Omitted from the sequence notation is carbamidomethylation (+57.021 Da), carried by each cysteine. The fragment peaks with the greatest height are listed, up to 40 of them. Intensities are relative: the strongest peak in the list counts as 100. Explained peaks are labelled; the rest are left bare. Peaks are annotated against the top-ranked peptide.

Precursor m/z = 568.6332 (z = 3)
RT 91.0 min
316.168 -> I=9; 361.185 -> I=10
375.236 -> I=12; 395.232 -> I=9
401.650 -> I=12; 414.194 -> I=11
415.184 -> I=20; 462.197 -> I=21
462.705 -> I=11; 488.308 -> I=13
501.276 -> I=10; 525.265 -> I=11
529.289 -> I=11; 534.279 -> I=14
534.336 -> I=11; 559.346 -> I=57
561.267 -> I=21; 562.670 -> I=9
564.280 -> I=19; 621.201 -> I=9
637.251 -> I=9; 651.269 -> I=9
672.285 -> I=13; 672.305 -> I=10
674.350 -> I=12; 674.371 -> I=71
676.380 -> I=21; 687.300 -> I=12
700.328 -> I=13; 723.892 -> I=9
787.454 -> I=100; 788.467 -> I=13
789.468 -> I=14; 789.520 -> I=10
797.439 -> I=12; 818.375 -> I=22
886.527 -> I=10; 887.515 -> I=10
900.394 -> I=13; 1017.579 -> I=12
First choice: not identified

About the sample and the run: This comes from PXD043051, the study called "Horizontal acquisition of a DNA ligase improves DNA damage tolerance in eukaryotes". The biological source of the sample is Adineta vaga. Recorded for this sample: material: whole animal soluble protein extract. The proteins underwent trypsin digestion. What were the spectra measured on? timsTOF Pro.